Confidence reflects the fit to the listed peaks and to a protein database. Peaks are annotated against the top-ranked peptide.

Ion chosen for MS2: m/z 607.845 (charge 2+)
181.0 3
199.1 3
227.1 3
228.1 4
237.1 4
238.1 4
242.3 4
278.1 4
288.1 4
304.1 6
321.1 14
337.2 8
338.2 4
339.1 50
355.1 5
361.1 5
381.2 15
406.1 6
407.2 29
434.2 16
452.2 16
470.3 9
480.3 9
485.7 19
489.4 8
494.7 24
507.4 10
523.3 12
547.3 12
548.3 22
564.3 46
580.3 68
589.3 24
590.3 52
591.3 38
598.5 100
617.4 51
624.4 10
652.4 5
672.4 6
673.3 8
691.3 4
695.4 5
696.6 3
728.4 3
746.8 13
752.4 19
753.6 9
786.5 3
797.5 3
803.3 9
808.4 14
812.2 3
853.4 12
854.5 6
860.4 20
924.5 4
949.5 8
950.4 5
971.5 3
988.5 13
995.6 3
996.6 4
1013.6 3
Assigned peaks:
181.0 y1
407.2 y3
617.4 y5
860.4 y7
988.5 y8
494.7 y8 2+
227.1 b2
355.1 b3
695.4 b6
808.4 b7
728.4 y6-H2O
971.5 y8-NH3
337.2 b3-H2O
452.2 b4-NH3
580.3 b5-H2O
598.5 precursor-H2O 2+
Candidate sequences:
1. ILQNEPLPER[Label:13C(6)]	99%
Modified residues: a heavy SILAC label on R10
Calculated monoisotopic mass: 1213.6762 Da
Backbone bonds with an ion: 6 of 9
Protein: Double-stranded RNA-binding protein Staufen homolog 1 (STAU1, O95793)
Protein's organism: Homo sapiens
Measured neutral mass: 1213.675 Da
Residues whose order the peaks leave open: N4-E5, P8-E9

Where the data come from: Organism of origin: Homo sapiens. Sample conditions: strain: HEK293 Flp-In T-REx; material: GFP-Trap immunoprecipitate from whole-cell extract; treatment: doxycycline induction of GFP-tagged bait; time: 3 h induction; extract: SDS-PAGE gel slices, in-gel trypsin digest; mixed silac conditions: parental control cells (light), GFP-NHP2 (medium), GFP-GAR1 (heavy). The proteins had been digested by trypsin. Measured on LTQ Orbitrap Elite. Fragment m/z values are accurate only to about 0.5.